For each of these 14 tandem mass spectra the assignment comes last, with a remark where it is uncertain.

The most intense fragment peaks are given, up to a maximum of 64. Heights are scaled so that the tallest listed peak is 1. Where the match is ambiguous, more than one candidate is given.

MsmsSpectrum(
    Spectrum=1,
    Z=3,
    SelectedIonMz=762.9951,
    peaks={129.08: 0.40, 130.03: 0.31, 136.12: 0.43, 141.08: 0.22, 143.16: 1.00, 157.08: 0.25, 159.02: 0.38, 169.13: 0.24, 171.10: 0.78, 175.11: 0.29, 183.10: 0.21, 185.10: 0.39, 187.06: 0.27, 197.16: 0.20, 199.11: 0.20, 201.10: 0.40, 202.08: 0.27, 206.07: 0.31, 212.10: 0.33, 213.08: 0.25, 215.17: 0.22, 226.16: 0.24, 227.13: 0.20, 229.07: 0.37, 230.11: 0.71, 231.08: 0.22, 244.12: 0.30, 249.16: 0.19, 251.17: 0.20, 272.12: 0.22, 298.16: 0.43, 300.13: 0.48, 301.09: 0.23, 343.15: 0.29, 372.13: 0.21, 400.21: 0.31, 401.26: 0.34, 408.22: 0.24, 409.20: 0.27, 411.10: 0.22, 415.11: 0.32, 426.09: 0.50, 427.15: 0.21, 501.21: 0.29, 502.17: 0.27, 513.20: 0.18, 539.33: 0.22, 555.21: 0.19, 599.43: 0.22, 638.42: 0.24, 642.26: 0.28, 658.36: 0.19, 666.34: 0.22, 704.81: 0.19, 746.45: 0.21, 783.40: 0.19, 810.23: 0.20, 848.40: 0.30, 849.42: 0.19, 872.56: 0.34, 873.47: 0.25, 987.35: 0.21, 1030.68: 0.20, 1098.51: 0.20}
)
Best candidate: not identified
Neutral mass: 2285.963 Da

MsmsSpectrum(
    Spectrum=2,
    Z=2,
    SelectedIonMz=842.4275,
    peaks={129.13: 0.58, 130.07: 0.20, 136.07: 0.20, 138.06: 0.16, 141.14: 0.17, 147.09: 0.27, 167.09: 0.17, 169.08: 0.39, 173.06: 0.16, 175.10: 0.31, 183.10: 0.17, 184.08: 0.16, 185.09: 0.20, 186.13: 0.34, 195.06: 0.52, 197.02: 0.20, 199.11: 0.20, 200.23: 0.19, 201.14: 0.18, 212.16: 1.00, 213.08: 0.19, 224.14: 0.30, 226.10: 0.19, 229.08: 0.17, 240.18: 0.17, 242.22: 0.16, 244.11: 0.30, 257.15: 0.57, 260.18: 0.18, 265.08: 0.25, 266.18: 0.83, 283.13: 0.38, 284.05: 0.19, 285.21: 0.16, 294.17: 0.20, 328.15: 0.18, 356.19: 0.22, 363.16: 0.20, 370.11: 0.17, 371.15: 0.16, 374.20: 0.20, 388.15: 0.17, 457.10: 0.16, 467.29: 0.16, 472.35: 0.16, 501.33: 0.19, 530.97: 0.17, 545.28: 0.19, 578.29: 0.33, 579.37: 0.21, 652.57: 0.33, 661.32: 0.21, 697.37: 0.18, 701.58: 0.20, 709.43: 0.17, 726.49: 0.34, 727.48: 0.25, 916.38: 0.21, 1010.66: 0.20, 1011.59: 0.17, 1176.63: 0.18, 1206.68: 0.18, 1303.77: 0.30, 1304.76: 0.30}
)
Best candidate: NPAPPVGSAS[+79.9663]PQLQIK - 0.85 / NPAPPVGS[+79.9663]ASPQLQIK - 0.15
The doubt is over which residue is modified.
Mass error: +0.7 ppm
Cleavages seen: 8 of 15
Neutral mass: 1682.840 Da
Explained peaks for the first candidate:
| m/z | ion |
|---|---|
| 147.09 | y1 |
| 260.18 | y2 |
| 388.15 | y3 |
| 501.33 | y4 |
| 726.49 | y6 |
| 1304.76 | y12 |
| 701.58 | y13^2 |
| 212.16 | b2 |
| 283.13 | b3 |
| 129.13 | y1-H2O |
| 242.22 | y2-H2O |
| 709.43 | y6-NH3 |
| 1010.66 | y10-H3PO4 |
| 1206.68 | y12-H3PO4 |
| 1303.77 | y13-H3PO4 |
| 652.57 | y13-H3PO4^2 |
| 195.06 | b2-NH3 |
| 265.08 | b3-H2O |
| 266.18 | b3-NH3 |
| 363.16 | b4-NH3 |

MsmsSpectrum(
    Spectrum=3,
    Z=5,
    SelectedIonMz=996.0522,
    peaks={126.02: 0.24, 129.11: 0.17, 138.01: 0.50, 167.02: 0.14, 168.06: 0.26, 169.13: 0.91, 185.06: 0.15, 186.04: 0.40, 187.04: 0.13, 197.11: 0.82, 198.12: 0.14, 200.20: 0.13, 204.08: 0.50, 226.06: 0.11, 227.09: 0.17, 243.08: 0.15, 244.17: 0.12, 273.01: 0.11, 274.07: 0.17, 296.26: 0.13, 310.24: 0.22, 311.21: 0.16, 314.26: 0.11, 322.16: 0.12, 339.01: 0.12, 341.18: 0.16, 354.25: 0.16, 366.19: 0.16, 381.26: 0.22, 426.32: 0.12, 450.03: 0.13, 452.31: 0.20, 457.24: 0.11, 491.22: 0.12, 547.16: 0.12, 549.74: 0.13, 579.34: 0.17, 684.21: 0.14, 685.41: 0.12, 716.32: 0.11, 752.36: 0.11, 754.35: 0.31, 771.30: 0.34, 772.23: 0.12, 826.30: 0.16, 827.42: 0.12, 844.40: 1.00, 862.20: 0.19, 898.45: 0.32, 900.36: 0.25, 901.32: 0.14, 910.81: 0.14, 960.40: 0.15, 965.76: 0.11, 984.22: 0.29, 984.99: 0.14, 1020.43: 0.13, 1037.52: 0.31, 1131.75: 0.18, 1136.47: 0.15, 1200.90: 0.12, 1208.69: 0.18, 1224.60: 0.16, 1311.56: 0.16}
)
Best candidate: none found
Neutral mass: 4975.225 Da

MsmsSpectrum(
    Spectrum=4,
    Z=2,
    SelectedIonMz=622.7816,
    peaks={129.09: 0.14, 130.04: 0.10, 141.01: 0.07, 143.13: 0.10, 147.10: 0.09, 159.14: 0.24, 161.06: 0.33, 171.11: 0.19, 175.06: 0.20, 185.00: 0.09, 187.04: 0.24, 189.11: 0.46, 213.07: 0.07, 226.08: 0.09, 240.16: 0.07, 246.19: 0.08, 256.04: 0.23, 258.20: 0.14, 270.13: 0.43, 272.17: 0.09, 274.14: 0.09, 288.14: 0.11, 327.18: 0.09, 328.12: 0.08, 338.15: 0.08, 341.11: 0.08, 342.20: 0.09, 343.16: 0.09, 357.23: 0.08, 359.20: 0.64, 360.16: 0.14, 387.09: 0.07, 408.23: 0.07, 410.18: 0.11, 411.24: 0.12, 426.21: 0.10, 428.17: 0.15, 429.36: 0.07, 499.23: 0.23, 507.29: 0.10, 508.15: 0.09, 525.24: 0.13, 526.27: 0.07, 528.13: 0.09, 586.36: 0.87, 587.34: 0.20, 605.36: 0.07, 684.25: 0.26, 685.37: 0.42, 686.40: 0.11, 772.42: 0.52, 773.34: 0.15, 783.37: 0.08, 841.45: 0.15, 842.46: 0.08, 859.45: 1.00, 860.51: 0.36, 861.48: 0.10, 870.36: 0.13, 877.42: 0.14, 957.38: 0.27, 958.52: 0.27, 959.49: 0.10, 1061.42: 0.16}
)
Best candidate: TSVSSVSAS[+79.9663]PSR - 0.99
Mass error: +3.3 ppm
Cleavages seen: 7 of 11
Neutral mass: 1243.549 Da
Explained peaks:
| m/z | ion |
|---|---|
| 175.06 | y1 |
| 359.20 | y3 |
| 684.25 | y6 |
| 783.37 | y7 |
| 870.36 | y8 |
| 957.38 | y9 |
| 189.11 | b2 |
| 288.14 | b3 |
| 341.11 | y3-H2O |
| 342.20 | y3-NH3 |
| 428.17 | y4-H3PO4 |
| 499.23 | y5-H3PO4 |
| 586.36 | y6-H3PO4 |
| 685.37 | y7-H3PO4 |
| 772.42 | y8-H3PO4 |
| 859.45 | y9-H3PO4 |
| 171.11 | b2-H2O |
| 270.13 | b3-H2O |
| 357.23 | b4-H2O |
| 161.06 | a2 |
| 360.16 | y3 iso1 |
| 587.34 | y6-H3PO4 iso1 |
| 686.40 | y7-H3PO4 iso1 |
| 773.34 | y8-H3PO4 iso1 |
| 860.51 | y9-H3PO4 iso1 |

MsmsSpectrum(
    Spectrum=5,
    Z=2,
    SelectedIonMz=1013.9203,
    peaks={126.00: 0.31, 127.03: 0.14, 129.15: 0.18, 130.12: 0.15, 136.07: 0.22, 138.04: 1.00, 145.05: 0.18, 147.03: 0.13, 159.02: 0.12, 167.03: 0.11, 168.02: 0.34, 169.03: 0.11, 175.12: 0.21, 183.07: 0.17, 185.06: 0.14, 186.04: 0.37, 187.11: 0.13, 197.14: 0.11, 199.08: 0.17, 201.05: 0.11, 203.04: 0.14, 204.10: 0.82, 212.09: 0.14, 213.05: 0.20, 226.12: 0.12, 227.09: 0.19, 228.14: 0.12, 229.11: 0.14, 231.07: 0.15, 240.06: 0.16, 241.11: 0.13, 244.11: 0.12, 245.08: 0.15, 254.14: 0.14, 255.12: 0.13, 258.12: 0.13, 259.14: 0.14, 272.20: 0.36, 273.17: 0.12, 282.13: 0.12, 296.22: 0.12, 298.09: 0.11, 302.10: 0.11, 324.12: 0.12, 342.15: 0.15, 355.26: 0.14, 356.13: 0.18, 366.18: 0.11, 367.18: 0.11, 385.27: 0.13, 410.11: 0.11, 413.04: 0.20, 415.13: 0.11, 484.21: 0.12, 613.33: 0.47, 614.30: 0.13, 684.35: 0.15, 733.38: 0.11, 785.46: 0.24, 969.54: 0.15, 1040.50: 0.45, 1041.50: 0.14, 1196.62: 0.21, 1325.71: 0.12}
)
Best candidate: ETEEDEGVAS[+79.9663]DTAPMLPR - 0.90 / ETEEDEGVASDT[+79.9663]APMLPR - 0.05
The doubt is over which residue is modified.
Mass error: +1.1 ppm
Cleavages seen: 8 of 17
Neutral mass: 2025.826 Da
Explained peaks for the first candidate:
| m/z | ion |
|---|---|
| 175.12 | y1 |
| 272.20 | y2 |
| 385.27 | y3 |
| 613.33 | y5 |
| 684.35 | y6 |
| 785.46 | y7 |
| 231.07 | b2 |
| 733.38 | b6 |
| 254.14 | y2-H2O |
| 367.18 | y3-H2O |
| 969.54 | y9-H3PO4 |
| 1040.50 | y10-H3PO4 |
| 1196.62 | y12-H3PO4 |
| 1325.71 | y13-H3PO4 |
| 213.05 | b2-H2O |
| 342.15 | b3-H2O |
| 203.04 | a2 |
| 614.30 | y5 iso1 |
| 1041.50 | y10-H3PO4 iso1 |

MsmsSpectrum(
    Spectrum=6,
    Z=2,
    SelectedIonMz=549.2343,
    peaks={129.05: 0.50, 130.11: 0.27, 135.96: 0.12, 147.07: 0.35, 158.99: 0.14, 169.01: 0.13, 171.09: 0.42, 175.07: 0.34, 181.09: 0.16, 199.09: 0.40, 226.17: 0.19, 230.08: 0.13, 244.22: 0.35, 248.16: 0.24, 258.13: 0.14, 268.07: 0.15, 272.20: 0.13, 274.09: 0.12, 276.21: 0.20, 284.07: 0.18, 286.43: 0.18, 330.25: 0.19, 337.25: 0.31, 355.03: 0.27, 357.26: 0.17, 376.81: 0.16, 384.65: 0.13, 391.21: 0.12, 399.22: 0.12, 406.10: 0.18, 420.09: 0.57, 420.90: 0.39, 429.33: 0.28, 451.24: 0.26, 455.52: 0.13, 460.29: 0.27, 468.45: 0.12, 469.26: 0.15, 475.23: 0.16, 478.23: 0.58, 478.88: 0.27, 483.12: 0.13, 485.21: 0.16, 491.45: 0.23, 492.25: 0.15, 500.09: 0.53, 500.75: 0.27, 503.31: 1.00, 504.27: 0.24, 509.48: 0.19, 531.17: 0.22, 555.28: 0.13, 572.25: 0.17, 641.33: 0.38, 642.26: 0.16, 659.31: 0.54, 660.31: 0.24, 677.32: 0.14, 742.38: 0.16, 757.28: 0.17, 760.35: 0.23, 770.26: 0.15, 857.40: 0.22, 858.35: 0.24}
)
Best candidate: AAPTSS[+79.9663]PGSSR - 0.95
Mass error: -0.9 ppm
Cleavages seen: 6 of 10
Neutral mass: 1096.454 Da
Explained peaks:
| m/z | ion |
|---|---|
| 175.07 | y1 |
| 406.10 | y4 |
| 503.31 | y5 |
| 757.28 | y7 |
| 858.35 | y8 |
| 478.23 | y9^2 |
| 572.25 | y6-H3PO4 |
| 659.31 | y7-H3PO4 |
| 760.35 | y8-H3PO4 |
| 857.40 | y9-H3PO4 |
| 500.09 | parent-H3PO4^2 |
| 504.27 | y5 iso1 |
| 660.31 | y7-H3PO4 iso1 |

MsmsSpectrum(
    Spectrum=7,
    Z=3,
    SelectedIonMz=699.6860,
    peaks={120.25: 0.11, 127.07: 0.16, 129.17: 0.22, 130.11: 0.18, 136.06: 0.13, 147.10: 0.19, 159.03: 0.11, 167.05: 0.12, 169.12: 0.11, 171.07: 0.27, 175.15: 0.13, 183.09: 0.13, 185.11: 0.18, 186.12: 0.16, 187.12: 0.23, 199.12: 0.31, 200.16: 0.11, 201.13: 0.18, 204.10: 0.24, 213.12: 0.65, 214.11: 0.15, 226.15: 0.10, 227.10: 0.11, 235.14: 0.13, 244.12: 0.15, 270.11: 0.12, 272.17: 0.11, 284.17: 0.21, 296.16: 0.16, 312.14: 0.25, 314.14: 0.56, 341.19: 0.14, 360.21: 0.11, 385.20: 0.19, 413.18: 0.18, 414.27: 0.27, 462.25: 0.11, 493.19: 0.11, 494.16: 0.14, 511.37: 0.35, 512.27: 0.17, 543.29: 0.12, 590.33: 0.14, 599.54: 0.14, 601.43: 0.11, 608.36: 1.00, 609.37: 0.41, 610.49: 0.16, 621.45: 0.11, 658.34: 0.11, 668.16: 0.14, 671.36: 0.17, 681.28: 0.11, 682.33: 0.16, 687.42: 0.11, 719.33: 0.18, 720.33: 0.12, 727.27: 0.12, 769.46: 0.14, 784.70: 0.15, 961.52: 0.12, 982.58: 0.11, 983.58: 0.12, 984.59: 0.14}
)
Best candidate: TPDVFSSS[+79.9663]PLHLQPPPLGK - 0.85 / TPDVFS[+79.9663]SSPLHLQPPPLGK - 0.10
The doubt is over which residue is modified.
Mass error: +0.9 ppm
Cleavages seen: 11 of 18
Neutral mass: 2096.036 Da
Explained peaks for the first candidate:
| m/z | ion |
|---|---|
| 147.10 | y1 |
| 204.10 | y2 |
| 414.27 | y4 |
| 511.37 | y5 |
| 608.36 | y6 |
| 682.33 | y12^2 |
| 769.46 | y14^2 |
| 199.12 | b2 |
| 314.14 | b3 |
| 413.18 | b4 |
| 681.28 | b12^2 |
| 187.12 | y2-NH3 |
| 296.16 | b3-H2O |
| 171.07 | a2 |
| 385.20 | a4 |
| 609.37 | y6 iso1 |

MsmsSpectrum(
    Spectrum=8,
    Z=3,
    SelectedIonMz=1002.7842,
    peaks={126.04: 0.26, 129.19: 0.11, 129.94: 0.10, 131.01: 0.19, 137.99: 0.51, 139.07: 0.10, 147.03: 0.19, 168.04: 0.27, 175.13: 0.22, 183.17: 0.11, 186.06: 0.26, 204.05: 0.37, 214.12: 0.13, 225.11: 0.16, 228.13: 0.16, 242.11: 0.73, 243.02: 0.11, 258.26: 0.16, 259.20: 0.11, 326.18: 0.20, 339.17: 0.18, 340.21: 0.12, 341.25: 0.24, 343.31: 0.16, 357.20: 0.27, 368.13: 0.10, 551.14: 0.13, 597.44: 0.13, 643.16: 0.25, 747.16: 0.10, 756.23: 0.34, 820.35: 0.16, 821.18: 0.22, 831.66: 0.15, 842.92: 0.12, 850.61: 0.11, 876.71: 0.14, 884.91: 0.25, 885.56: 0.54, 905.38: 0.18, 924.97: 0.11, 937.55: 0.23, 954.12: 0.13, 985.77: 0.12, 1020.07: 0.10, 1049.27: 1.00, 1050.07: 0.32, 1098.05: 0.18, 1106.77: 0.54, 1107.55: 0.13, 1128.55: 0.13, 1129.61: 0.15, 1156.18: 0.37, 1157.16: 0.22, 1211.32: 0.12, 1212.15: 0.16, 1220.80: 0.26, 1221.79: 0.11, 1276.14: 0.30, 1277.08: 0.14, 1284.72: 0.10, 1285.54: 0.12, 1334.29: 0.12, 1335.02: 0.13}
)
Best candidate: IQVQEVDGS[+79.9663]SDEEPERPAEASATSAPAR - 0.75 / IQVQEVDGSS[+79.9663]DEEPERPAEASATSAPAR - 0.20
The doubt is over which residue is modified.
Neutral mass: 3005.331 Da
Explained peaks for the first candidate:
| m/z | ion |
|---|---|
| 175.13 | y1 |
| 343.31 | y3 |
| 831.66 | y9 |
| 1128.55 | y12 |
| 1284.72 | y13 |
| 756.23 | y15^2 |
| 820.35 | y16^2 |
| 884.91 | y17^2 |
| 1098.05 | y21^2 |
| 242.11 | b2 |
| 341.25 | b3 |
| 228.13 | y2-H2O |
| 326.18 | y3-NH3 |
| 1049.27 | y21-H3PO4^2 |
| 1106.77 | y22-H3PO4^2 |
| 1220.80 | y24-H3PO4^2 |
| 225.11 | b2-NH3 |
| 214.12 | a2 |

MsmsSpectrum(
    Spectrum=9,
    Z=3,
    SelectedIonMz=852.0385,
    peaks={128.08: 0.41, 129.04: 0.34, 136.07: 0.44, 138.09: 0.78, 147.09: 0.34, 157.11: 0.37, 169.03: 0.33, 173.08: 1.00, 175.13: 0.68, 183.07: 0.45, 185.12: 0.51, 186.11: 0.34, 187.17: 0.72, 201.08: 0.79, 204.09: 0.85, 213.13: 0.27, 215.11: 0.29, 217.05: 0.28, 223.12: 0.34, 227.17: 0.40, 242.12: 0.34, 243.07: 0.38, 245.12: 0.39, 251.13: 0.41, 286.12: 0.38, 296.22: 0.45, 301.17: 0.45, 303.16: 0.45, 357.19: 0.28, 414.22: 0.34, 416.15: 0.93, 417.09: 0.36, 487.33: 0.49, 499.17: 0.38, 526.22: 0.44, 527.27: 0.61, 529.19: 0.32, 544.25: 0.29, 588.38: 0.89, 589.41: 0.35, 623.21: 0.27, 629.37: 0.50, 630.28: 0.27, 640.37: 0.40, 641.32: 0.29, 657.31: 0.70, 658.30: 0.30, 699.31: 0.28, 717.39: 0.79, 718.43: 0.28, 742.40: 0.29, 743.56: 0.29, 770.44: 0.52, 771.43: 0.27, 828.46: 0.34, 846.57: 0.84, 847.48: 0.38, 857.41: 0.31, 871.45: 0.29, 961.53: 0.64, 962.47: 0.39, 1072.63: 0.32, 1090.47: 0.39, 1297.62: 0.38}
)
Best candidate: VTLQDYHLPDS[+79.9663]DEDEETAIQR - 0.98
Mass error: +1.1 ppm
Cleavages seen: 10 of 20
Neutral mass: 2553.094 Da
Explained peaks:
| m/z | ion |
|---|---|
| 175.13 | y1 |
| 303.16 | y2 |
| 416.15 | y3 |
| 487.33 | y4 |
| 588.38 | y5 |
| 717.39 | y6 |
| 961.53 | y8 |
| 1090.47 | y9 |
| 201.08 | b2 |
| 857.41 | b7 |
| 157.11 | y1-H2O |
| 296.22 | b3-H2O |
| 173.08 | a2 |
| 286.12 | a3 or y2-NH3 |
| 136.07 | Y immonium |
| 417.09 | y3 iso1 |
| 589.41 | y5 iso1 |
| 718.43 | y6 iso1 |
| 962.47 | y8 iso1 |

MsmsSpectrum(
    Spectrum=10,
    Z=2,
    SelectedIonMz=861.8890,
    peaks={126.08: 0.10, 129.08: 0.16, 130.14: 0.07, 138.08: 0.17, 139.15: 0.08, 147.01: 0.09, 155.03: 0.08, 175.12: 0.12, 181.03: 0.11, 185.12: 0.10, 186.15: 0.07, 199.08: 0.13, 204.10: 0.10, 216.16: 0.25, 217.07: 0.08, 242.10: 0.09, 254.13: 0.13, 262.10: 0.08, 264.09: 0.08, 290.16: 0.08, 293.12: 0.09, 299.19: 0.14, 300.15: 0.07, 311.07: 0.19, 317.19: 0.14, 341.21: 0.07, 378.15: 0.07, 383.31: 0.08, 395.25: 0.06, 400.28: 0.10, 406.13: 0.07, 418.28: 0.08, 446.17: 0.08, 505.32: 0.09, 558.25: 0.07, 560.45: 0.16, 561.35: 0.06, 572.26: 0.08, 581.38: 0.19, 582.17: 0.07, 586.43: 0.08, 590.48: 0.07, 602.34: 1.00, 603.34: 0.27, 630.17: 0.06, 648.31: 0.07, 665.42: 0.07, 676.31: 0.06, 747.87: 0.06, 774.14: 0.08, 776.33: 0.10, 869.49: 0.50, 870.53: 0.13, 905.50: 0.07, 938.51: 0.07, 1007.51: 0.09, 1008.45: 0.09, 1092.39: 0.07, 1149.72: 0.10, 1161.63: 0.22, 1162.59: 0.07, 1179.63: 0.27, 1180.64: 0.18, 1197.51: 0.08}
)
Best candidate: SQTEPGSS[+79.9663]PGIPSGVSR - 0.90 / SQTEPGS[+79.9663]SPGIPSGVSR - 0.05
The doubt is over which residue is modified.
Mass error: +0.7 ppm
Cleavages seen: 10 of 16
Neutral mass: 1721.763 Da
Explained peaks for the first candidate:
| m/z | ion |
|---|---|
| 175.12 | y1 |
| 262.10 | y2 |
| 418.28 | y4 |
| 505.32 | y5 |
| 602.34 | y6 |
| 869.49 | y9 |
| 216.16 | b2 |
| 317.19 | b3 |
| 446.17 | b4 |
| 1008.45 | b10 |
| 400.28 | y4-H2O |
| 938.51 | y10-H3PO4 |
| 1179.63 | y13-H3PO4 |
| 590.48 | y13-H3PO4^2 |
| 199.08 | b2-NH3 |
| 299.19 | b3-H2O |
| 572.26 | a6 |
| 603.34 | y6 iso1 |
| 870.53 | y9 iso1 |

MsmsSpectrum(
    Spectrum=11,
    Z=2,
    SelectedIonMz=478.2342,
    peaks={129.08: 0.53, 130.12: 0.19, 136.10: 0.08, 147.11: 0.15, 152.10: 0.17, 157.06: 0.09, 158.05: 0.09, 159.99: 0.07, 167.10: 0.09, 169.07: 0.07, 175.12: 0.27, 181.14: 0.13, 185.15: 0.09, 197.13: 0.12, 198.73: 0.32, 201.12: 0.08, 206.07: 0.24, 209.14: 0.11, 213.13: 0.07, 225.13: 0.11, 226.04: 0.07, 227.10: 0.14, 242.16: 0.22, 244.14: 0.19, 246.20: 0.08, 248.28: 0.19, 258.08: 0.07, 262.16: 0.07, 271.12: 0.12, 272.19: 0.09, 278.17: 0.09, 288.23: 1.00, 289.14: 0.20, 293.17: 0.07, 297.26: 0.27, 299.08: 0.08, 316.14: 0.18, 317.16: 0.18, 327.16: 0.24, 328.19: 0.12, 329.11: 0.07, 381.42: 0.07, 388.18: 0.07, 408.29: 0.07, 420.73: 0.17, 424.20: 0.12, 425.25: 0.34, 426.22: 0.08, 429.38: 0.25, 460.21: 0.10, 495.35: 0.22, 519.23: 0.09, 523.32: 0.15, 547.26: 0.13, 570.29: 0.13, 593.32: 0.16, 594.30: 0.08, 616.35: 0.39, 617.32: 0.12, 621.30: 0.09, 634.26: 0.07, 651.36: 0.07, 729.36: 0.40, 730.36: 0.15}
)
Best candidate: KLS[+79.9663]SGDLR - 0.75 / KLSS[+79.9663]GDLR - 0.20
The doubt is over which residue is modified.
Neutral mass: 954.454 Da
Explained peaks for the first candidate:
| m/z | ion |
|---|---|
| 175.12 | y1 |
| 288.23 | y2 |
| 460.21 | y4 |
| 547.26 | y5 |
| 242.16 | b2 |
| 157.06 | y1-H2O |
| 158.05 | y1-NH3 |
| 616.35 | y6-H3PO4 |
| 729.36 | y7-H3PO4 |
| 225.13 | b2-NH3 |
| 570.29 | b6-H3PO4 |
| 651.36 | b6-NH3 |
| 429.38 | parent-H3PO4^2 |
| 617.32 | y6-H3PO4 iso1 |
| 730.36 | y7-H3PO4 iso1 |

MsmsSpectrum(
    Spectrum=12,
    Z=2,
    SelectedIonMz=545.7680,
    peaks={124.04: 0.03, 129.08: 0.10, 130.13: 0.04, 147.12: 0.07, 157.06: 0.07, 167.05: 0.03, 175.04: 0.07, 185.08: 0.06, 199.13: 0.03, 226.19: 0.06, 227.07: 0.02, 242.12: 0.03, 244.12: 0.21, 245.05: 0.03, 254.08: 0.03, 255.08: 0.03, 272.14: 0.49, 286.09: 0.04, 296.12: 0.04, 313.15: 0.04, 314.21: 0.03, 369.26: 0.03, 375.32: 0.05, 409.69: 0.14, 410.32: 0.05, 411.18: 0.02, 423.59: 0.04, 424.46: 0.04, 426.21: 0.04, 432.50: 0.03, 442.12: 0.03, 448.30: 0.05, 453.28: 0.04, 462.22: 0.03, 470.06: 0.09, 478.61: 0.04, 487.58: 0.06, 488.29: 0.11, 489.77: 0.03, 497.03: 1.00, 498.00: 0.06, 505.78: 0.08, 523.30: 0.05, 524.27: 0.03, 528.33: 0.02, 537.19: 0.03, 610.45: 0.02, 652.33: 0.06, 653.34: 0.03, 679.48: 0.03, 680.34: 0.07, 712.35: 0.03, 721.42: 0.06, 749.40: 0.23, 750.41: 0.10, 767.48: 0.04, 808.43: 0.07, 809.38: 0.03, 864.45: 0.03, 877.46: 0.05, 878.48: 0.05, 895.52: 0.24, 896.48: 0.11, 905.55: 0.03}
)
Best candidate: no reliable match
Neutral mass: 1089.521 Da

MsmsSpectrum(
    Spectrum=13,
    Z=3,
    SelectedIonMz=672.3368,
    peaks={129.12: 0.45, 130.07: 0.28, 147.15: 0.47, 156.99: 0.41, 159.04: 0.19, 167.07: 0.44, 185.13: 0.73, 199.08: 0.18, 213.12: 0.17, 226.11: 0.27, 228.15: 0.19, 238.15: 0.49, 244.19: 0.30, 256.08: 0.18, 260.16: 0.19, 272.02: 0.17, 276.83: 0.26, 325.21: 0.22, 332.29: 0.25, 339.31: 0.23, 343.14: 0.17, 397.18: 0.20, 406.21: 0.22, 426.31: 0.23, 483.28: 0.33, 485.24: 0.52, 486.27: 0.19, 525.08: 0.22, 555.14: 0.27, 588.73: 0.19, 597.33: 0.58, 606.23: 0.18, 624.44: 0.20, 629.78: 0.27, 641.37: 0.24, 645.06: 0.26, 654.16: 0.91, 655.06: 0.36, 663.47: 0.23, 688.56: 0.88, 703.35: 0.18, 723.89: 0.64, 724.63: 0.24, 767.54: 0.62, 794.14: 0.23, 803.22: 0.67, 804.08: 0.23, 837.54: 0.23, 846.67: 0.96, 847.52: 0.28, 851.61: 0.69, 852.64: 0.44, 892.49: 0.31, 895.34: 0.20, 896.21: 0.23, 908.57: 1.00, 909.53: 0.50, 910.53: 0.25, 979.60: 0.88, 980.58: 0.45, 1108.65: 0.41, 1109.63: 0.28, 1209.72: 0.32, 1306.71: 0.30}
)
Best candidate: GAPSASAS[+79.9663]PTEAGPLRPQIK - 0.99
Mass error: +0.0 ppm
Cleavages seen: 12 of 19
Neutral mass: 2013.989 Da
Explained peaks:
| m/z | ion |
|---|---|
| 147.15 | y1 |
| 260.16 | y2 |
| 485.24 | y4 |
| 641.37 | y5 |
| 851.61 | y7 |
| 426.31 | y7^2 |
| 908.57 | y8 |
| 979.60 | y9 |
| 1108.65 | y10 |
| 555.14 | y10^2 |
| 1209.72 | y11 |
| 1306.71 | y12 |
| 654.16 | y12^2 |
| 629.78 | y18^3 |
| 129.12 | b2 |
| 226.11 | b3 |
| 624.44 | y5-NH3 |
| 645.06 | y12-H2O^2 |
| 688.56 | y13-H3PO4^2 |
| 723.89 | y14-H3PO4^2 |
| 767.54 | y15-H3PO4^2 |
| 846.67 | y17-H3PO4^2 |
| 597.33 | y17^3 or y18-H3PO4^3 |
| 895.34 | y17^2 or y18-H3PO4^2 |
| 486.27 | y4 iso1 |
| 852.64 | y7 iso1 |
| 909.53 | y8 iso1 |
| 980.58 | y9 iso1 |
| 1109.63 | y10 iso1 |

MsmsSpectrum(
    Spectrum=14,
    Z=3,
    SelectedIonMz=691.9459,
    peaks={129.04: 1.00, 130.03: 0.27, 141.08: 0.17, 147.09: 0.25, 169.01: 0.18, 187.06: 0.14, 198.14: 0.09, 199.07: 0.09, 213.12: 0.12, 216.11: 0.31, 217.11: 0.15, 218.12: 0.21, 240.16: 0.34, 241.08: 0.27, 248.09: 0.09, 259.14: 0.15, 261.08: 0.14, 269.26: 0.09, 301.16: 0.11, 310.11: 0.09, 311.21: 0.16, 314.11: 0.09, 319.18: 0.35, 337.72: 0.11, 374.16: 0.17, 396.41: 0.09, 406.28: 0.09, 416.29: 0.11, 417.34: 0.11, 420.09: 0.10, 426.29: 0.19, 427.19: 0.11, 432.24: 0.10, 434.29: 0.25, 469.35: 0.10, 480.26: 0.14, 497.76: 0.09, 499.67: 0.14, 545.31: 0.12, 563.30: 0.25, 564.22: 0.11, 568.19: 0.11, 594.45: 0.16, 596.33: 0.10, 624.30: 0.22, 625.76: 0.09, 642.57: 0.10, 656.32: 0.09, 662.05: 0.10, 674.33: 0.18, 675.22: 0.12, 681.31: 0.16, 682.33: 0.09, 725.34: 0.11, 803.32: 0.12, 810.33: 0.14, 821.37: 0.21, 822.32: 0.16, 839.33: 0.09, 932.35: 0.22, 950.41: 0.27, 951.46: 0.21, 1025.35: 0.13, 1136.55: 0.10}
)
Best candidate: unidentified
Neutral mass: 2072.816 Da

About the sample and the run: The sample originates from Mus musculus. Acquired on Orbitrap Fusion Lumos. MS2 resolution: low (0.5 m/z tolerance).